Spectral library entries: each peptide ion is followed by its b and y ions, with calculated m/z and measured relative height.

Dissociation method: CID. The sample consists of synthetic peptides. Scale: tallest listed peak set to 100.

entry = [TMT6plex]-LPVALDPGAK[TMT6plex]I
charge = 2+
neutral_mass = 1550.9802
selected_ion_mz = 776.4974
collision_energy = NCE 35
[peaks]
343.254/20% "b1"
440.307/1% "b2"
489.360/3% "y2"
539.375/5% "b3"
556.847/2% "y9++"
560.397/2% "y3"
605.374/7% "y10++"
610.413/7% "b4"
617.418/3% "y4"
710.950/12% "b10++"
714.471/100% "y5"
723.497/9% "b5"
829.498/6% "y6"
838.524/69% "b6"
942.582/3% "y7"
1013.619/4% "y8"
1209.740/28% "y10"

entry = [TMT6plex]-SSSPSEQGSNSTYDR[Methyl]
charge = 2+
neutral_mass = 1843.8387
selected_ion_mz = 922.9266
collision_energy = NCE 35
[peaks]
304.162/2% "y2"
317.202/14% "b1"
404.234/21% "b2"
467.225/8% "y3"
491.266/57% "b3"
568.273/7% "y4"
588.319/2% "b4"
655.305/14% "y5"
675.351/20% "b5"
677.797/6% "y12++"
721.313/3% "y13++"
764.829/1% "y14++"
769.348/11% "y6"
804.394/82% "b6"
856.380/14% "y7"
913.401/51% "y8"
932.452/36% "b7"
989.474/19% "b8"
1041.460/47% "y9"
1076.506/14% "b9"
1170.502/12% "y10"
1190.549/30% "b10"
1257.534/11% "y11"
1277.581/13% "b11"
1354.587/100% "y12"
1378.628/12% "b12"
1441.619/21% "y13"
1528.651/27% "y14"
1541.692/6% "b13"
1656.719/96% "b14"

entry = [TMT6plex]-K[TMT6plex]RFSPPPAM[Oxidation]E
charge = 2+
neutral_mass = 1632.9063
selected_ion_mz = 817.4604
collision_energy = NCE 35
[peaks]
295.096/2% "y2"
463.186/5% "y4"
524.250/6% "y9++"
537.845/5% "b5++"
560.238/16% "y5"
586.371/18% "b6++"
587.428/21% "b1"
634.898/20% "b7++"
657.291/88% "y6"
670.416/68% "b8++"
743.529/100% "b2"
744.323/50% "y7"
890.598/10% "b3"
891.392/4% "y8"
977.630/90% "b4"
1047.493/5% "y9"
1074.682/4% "b5"
1171.735/3% "b6"
1339.825/5% "b8"

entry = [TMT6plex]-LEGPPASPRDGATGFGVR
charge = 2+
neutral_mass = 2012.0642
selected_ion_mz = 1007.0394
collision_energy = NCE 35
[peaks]
343.254/2% "b1"
472.297/13% "b2"
478.277/1% "y4"
529.318/5% "b3"
535.299/2% "y5"
566.797/1% "y11++"
610.313/1% "y12++"
625.341/4% "b10++"
626.371/1% "b4"
636.346/1% "y6"
689.370/1% "b12++"
694.357/1% "y14++"
742.884/8% "y15++"
764.405/81% "y8"
768.404/1% "b14++"
771.395/100% "y16++"
794.461/3% "b6"
835.916/2% "y17++"
841.939/2% "b15++"
870.449/5% "b16++"
879.432/8% "y9"
881.493/6% "b7"
919.984/10% "b17++"
978.546/4% "b8"
1132.586/2% "y11"
1134.647/5% "b9"
1219.618/3% "y12"
1249.674/80% "b10"
1290.655/1% "y13"
1377.732/2% "b12"
1478.780/1% "b13"
1541.782/8% "y16"
1682.870/2% "b15"
1739.891/1% "b16"
1838.960/12% "b17"

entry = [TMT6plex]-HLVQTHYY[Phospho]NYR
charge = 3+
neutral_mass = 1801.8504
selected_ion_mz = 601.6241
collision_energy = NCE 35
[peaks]
175.119/5% "y1"
226.616/2% "y3++"
240.660/2% "b2++"
290.194/6% "b3++"
338.182/6% "y2"
354.224/14% "b4++"
367.229/21% "b1"
404.748/5% "b5++"
429.663/7% "y5++"
452.225/15% "y3"
473.277/43% "b6++"
480.313/36% "b2"
498.192/77% "y6++"
548.716/33% "y7++"
554.809/22% "b7++"
579.382/100% "b3"
612.745/3% "y8++"
662.280/11% "y9++"
676.323/12% "b8++"
695.255/44% "y4"
707.440/43% "b4"
718.822/7% "y10++"
733.345/28% "b9++"
808.488/34% "b5"
814.877/38% "b10++"
858.318/98% "y5"
945.547/4% "b6"
995.377/20% "y6"
1096.425/11% "y7"
1108.610/1% "b7"
1323.552/1% "y9"

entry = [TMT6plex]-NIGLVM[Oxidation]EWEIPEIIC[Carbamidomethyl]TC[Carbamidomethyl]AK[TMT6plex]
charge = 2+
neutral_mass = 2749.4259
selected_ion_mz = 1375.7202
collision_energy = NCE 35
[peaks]
457.297/3% "b2"
514.319/5% "b3"
607.344/2% "y3"
627.403/11% "b4"
708.391/4% "y4"
726.471/17% "b5"
868.422/12% "y5"
873.507/3% "b6"
939.471/3% "y13++"
981.506/10% "y6"
1002.549/7% "b7"
1094.590/7% "y7"
1188.628/7% "b8"
1223.633/3% "y8"
1317.671/27% "b9"
1320.685/100% "y9"
1430.755/32% "b10"
1433.769/19% "y10"
1562.812/11% "y11"
1656.850/2% "b12"
1748.891/11% "y12"
1769.935/3% "b13"
1877.934/4% "y13"
1883.019/2% "b14"

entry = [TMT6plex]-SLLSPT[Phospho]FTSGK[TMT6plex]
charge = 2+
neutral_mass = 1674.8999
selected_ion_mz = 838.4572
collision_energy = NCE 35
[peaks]
317.202/11% "b1"
376.276/46% "y1"
384.726/1% "y5++"
430.286/42% "b2"
433.297/15% "y2"
475.233/4% "y6++"
520.329/17% "y3"
523.760/3% "y7++"
543.370/62% "b3"
567.276/2% "y8++"
621.377/38% "y4"
623.818/3% "y9++"
630.402/100% "b4"
680.360/7% "y10++"
727.455/12% "b5"
768.445/100% "y5"
908.469/8% "b6"
949.459/26% "y6"
1046.512/36% "y7"
1055.538/11% "b7"
1133.544/17% "y8"
1156.585/3% "b8"
1243.617/2% "b9"
1246.628/8% "y9"
1300.639/12% "b10"
1359.712/3% "y10"

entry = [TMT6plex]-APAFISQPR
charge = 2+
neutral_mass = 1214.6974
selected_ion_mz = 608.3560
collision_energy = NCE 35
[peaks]
272.172/5% "y2"
300.677/2% "y5++"
301.207/33% "b1"
400.230/2% "y3"
458.256/2% "y8++"
469.297/5% "b3"
487.262/4% "y4"
600.346/4% "y5"
616.366/13% "b4"
729.450/10% "b5"
747.415/5% "y6"
816.482/5% "b6"
818.452/3% "y7"
915.505/100% "y8"
944.540/15% "b7"
1041.593/1% "b8"

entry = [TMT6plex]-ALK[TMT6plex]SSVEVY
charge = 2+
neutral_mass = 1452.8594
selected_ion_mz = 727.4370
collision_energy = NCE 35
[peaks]
301.207/2% "b1"
414.291/1% "b2"
429.794/3% "b4++"
473.310/11% "b5++"
509.261/8% "y4"
522.845/14% "b6++"
587.366/100% "b7++"
636.900/52% "b8++"
771.549/1% "b3"
945.613/1% "b5"
1040.583/2% "y7"
1044.682/2% "b6"
1153.667/2% "y8"
1173.724/2% "b7"